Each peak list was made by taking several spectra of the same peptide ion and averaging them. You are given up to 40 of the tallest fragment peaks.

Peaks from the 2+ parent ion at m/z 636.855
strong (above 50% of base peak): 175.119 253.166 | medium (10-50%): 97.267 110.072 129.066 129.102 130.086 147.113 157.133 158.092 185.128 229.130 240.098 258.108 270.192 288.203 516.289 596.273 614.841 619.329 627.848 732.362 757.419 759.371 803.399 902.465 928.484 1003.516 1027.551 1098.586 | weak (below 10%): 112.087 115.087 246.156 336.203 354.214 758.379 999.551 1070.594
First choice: LRTVASEGNVAR
Probability: 99%
Formula: C52H93N19O18 | Calculated mass: 1271.6946 Da | Intensity explained: 62% | Bonds covered: 8 of 11 | Species: Escherichia coli
Peak labels: y(1) at 175.119, b(2)-17 at 253.166, y(10) at 1003.516, y(5) at 516.289, y(8) at 803.399, prec-18(2+) at 627.848, b(2) at 270.192, b(11) at 1098.586, b(9) at 928.484, b(7) at 757.419, y(7) at 732.362, y(1)-17 at 158.092, y(2)-17 at 229.130, y(9) at 902.465, b(10) at 1027.551, a(11) at 1070.594, a(10) at 999.551, b(3)-17 at 354.214, y(2) at 246.156, imm R-17 at 112.087

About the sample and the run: The biological source of the sample is Escherichia coli. MS2 fragmentation method: HCD.